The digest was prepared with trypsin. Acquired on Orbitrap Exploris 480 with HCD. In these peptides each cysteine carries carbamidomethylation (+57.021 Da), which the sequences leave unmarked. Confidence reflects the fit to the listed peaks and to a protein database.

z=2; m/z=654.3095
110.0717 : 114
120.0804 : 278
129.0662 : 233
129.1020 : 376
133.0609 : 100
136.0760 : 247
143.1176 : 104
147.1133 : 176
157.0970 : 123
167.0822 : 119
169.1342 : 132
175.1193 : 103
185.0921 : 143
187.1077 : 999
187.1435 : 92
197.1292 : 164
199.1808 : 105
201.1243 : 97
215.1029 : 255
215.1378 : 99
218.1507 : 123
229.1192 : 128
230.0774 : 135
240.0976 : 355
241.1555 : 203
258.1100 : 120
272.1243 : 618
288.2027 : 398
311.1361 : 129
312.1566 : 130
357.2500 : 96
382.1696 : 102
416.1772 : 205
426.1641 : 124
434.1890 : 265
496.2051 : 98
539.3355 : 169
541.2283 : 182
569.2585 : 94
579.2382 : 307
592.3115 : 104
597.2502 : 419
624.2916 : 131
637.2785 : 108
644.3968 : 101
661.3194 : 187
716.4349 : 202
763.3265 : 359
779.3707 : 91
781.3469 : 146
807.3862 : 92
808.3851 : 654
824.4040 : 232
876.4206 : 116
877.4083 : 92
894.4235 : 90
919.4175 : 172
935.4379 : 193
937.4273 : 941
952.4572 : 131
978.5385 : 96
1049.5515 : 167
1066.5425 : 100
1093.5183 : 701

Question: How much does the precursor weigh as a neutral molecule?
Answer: 1306.604 Da, found by subtracting 1.00728 from the m/z and multiplying the difference by 2.

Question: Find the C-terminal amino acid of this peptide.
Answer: R, arginine.

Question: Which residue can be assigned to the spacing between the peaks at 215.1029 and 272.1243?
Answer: That is a gap of 57.0214, so it matches glycine (G) (residue mass 57.0215).

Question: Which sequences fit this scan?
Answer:
- DVGVEFEEDLR (0.99)

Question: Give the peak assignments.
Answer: 175.12 (y1 +R), 288.20 (y2 +L), 661.32 (y5 +EED), 808.39 (y6 +F), 937.43 (y7 +E), 1093.52 (y9 +GV), 215.10 (b2 +DV), 272.12 (b3 +G), 919.42 (y7-H2O), 187.11 (a2), 120.08 (immonium F)

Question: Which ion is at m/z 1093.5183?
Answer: For m/z 1093.5183, the assignment is y9: the last 9 residues (GVEFEEDLR), charge 1+.

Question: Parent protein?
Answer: Retinol-binding protein 5 (RBP5, P82980), residues 66 to 76.

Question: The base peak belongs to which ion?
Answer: At m/z 187.1077 the ion is a2, which denotes the first 2 residues (DV), charge 1+, minus CO.